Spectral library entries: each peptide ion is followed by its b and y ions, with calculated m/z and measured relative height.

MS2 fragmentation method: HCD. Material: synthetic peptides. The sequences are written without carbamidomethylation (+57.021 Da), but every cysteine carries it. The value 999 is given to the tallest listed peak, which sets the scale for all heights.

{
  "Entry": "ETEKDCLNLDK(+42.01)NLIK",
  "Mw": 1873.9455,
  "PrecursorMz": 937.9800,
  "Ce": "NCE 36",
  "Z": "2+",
  "data": [[147.113, 999, "y1+"], [231.098, 180, "b2+"], [260.197, 689, "y2+"], [373.281, 260, "y3+"], [487.324, 569, "y4+"], [603.262, 450, "b5+"], [657.429, 809, "y5+"], [758.414, 250, "y12++"], [772.456, 589, "y6+"], [876.377, 200, "b7+"], [885.540, 480, "y7+"], [999.583, 490, "y8+"], [1112.667, 210, "y9+"], [1272.698, 260, "y10+"], [1387.725, 460, "y11+"]]
}

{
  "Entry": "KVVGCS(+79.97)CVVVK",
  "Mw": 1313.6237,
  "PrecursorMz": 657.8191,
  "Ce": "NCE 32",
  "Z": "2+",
  "data": [[147.113, 999, "y1+"], [228.171, 416, "b2+"], [246.181, 749, "y2+"], [327.239, 305, "b3+"], [345.250, 305, "y3+"], [970.389, 555, "b8+"], [988.399, 472, "y8+"], [1069.457, 388, "b9+"], [1087.468, 582, "y9+"], [1168.525, 166, "b10+"], [1186.536, 166, "y10+"]]
}

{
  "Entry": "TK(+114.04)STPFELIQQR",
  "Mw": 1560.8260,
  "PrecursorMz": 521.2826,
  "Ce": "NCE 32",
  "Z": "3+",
  "data": [[175.119, 140, "y1+"], [216.122, 20, "y3++"], [272.664, 70, "y4++"], [303.178, 190, "y2+"], [315.166, 100, "b5++"], [329.206, 30, "y5++"], [344.193, 70, "b2+"], [388.701, 10, "b6++"], [431.236, 979, "y3+"], [453.222, 50, "b7++"], [532.273, 360, "b4+"], [544.320, 999, "y4+"], [629.325, 130, "b5+"], [630.335, 30, "b10++"], [657.404, 779, "y5+"], [776.394, 230, "b6+"], [786.447, 490, "y6+"], [905.436, 360, "b7+"], [933.515, 80, "y7+"], [1018.520, 120, "b8+"]]
}

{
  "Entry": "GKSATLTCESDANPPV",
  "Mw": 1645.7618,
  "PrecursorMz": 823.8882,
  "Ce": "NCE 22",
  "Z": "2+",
  "data": [[215.139, 60, "y2+"], [312.192, 999, "y3+"], [426.235, 50, "y4+"], [558.325, 30, "b6+"], [659.372, 20, "b7+"], [668.296, 30, "b13++"], [716.822, 70, "b14++"], [765.349, 20, "b15++"], [819.403, 10, "b8+"], [948.445, 20, "b9+"], [988.404, 10, "y9+"], [1089.452, 20, "y10+"], [1150.505, 10, "b11+"], [1221.542, 30, "b12+"], [1335.584, 420, "b13+"]]
}

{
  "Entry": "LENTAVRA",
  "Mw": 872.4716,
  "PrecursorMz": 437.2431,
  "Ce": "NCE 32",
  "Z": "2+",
  "data": [[243.134, 220, "b2+"], [246.156, 60, "y2+"], [345.224, 110, "y3+"], [357.177, 20, "b3+"], [416.262, 200, "y4+"], [517.309, 190, "y5+"], [631.352, 999, "y6+"], [760.395, 400, "y7+"]]
}

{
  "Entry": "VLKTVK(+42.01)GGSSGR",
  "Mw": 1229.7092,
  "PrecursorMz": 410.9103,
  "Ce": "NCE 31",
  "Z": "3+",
  "data": [[175.119, 80, "y1+"], [213.160, 90, "b2+"], [232.140, 60, "y2+"], [319.172, 100, "y3+"], [341.255, 20, "b3+"], [345.680, 90, "y7++"], [395.214, 10, "y8++"], [406.204, 120, "y4+"], [442.302, 90, "b4+"], [445.738, 20, "y9++"], [463.226, 200, "y5+"], [509.786, 430, "y10++"], [520.247, 999, "y6+"], [541.371, 20, "b5+"], [566.328, 140, "y11++"], [690.353, 350, "y7+"], [789.421, 260, "y8+"], [890.469, 509, "y9+"]]
}

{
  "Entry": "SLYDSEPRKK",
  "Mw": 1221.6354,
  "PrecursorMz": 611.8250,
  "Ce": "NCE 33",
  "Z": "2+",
  "data": [[147.113, 60, "y1+"], [201.123, 410, "b2+"], [275.208, 30, "y2+"], [364.187, 40, "b3+"], [372.722, 90, "y6++"], [430.235, 90, "y7++"], [431.309, 10, "y3+"], [479.214, 50, "b4+"], [511.767, 689, "y8++"], [528.362, 609, "y4+"], [566.246, 20, "b5+"], [568.309, 120, "y9++"], [657.404, 100, "y5+"], [744.436, 629, "y6+"], [859.463, 759, "y7+"], [948.442, 20, "b8+"], [1022.527, 999, "y8+"], [1076.537, 60, "b9+"]]
}

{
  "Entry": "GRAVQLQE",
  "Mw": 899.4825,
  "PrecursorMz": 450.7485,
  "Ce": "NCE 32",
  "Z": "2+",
  "data": [[148.060, 240, "y1+"], [214.130, 30, "b2+"], [256.651, 160, "b5++"], [276.119, 60, "y2+"], [285.167, 30, "b3+"], [313.193, 40, "b6++"], [384.235, 240, "b4+"], [512.294, 999, "b5+"], [625.378, 460, "b6+"], [753.437, 200, "b7+"]]
}

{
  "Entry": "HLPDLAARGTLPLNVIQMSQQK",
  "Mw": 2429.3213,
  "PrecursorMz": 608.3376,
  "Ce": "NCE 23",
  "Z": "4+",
  "data": [[147.113, 53, "y1+"], [251.150, 105, "b2+"], [375.184, 53, "y6++"], [431.726, 105, "y7++"], [490.262, 158, "y4+"], [490.612, 158, "b14+++"], [523.635, 368, "b15+++"], [561.330, 158, "b16+++"], [573.325, 368, "b11++"], [621.302, 263, "y5+"], [678.393, 263, "b13++"], [735.415, 999, "b14++"], [749.361, 631, "y6+"], [784.949, 631, "b15++"], [841.491, 105, "b16++"], [862.445, 263, "y7+"], [905.520, 105, "b17++"]]
}

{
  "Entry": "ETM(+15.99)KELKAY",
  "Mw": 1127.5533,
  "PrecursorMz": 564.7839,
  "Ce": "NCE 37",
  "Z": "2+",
  "data": [[182.081, 999, "y1+"], [231.098, 90, "b2+"], [253.118, 460, "y2+"], [376.221, 40, "y6++"], [378.133, 40, "b3+"], [381.213, 320, "y3+"], [449.739, 60, "y7++"], [474.247, 60, "b8++"], [494.297, 90, "y4+"], [500.263, 50, "y8++"], [506.228, 40, "b4+"], [623.340, 110, "y5+"], [635.271, 100, "b5+"], [748.355, 50, "b6+"], [751.435, 190, "y6+"], [898.470, 50, "y7+"]]
}

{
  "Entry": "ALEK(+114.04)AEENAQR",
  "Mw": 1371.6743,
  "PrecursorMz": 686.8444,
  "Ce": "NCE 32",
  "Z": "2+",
  "data": [[175.119, 90, "y1+"], [185.128, 210, "b2+"], [303.178, 80, "y2+"], [314.171, 80, "b3+"], [374.215, 100, "y3+"], [443.219, 60, "b7++"], [488.258, 170, "y4+"], [530.263, 200, "y8++"], [556.309, 100, "b4+"], [594.784, 100, "y9++"], [617.300, 240, "y5+"], [627.346, 50, "b5+"], [651.326, 50, "y10++"], [746.343, 500, "y6+"], [756.389, 20, "b6+"], [817.380, 999, "y7+"], [885.431, 20, "b7+"], [1059.518, 260, "y8+"], [1070.511, 10, "b9+"], [1188.560, 200, "y9+"]]
}

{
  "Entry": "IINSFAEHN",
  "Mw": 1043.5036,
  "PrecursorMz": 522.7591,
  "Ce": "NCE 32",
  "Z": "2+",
  "data": [[227.175, 340, "b2+"], [270.120, 729, "y2+"], [399.162, 240, "y3+"], [470.199, 290, "y4+"], [617.268, 250, "y5+"], [704.300, 370, "y6+"], [818.343, 999, "y7+"], [931.427, 250, "y8+"]]
}